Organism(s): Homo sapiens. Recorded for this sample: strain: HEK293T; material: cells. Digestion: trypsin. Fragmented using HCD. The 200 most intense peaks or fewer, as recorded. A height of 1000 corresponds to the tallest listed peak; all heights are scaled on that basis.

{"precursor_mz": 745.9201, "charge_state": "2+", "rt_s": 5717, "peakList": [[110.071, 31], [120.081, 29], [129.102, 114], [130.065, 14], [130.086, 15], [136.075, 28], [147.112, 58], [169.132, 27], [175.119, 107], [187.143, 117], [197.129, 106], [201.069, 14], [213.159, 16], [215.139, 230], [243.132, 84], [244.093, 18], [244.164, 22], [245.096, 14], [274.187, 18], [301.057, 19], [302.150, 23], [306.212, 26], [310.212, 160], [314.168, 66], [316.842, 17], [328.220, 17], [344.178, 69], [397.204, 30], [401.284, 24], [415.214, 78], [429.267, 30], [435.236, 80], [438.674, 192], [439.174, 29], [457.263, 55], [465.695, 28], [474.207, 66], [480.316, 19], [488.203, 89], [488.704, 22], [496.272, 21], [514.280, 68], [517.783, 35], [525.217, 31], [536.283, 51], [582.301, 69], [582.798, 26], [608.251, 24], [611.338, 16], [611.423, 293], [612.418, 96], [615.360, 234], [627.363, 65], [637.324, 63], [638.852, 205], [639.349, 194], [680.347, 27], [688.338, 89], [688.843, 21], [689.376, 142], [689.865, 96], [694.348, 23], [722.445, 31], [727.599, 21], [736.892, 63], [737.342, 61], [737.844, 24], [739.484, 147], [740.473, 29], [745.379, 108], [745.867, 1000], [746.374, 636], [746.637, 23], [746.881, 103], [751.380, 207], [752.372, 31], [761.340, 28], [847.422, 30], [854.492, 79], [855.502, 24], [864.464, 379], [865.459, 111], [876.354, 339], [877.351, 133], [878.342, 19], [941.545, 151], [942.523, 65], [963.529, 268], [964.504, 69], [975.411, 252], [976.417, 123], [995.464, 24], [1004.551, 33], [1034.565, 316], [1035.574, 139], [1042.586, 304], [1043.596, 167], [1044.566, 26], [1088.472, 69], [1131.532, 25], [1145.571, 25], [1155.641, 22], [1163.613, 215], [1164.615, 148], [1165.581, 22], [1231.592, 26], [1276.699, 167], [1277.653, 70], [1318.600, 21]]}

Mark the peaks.
129.10 y1-H2O, 130.09 y1-NH3, 147.11 y1, 187.14 a2, 197.13 b2-H2O, 213.16 int(VL), 215.14 b2, 243.13 int(LE), 310.21 b3-H2O, 314.17 int(LEA), 328.22 b3, 344.18 int(TLE), 415.21 int(TLEA), 429.27 a4, 435.24 y3, 457.26 b4, 517.78 y9^2, 536.28 y4, 582.30 y10^2, 582.80 y10^2 13C, 627.36 b6, 637.32 y5, 638.85 y11^2, 639.35 y11^2 13C, 689.38 y12^2, 722.45 b7-H2O, 751.38 y6, 847.42 y7-NH3, 854.49 b8, 855.50 b8 13C, 864.46 y7, 963.53 y8, 1034.57 y9, 1035.57 y9 13C, 1145.57 y10-H2O, 1163.61 y10, 1164.62 y10 13C, 1276.70 y11

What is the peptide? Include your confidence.
ITLEAVLNTTC[Carbamidomethyl]KK 0.99

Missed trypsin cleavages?
The peptide has 1, after K12.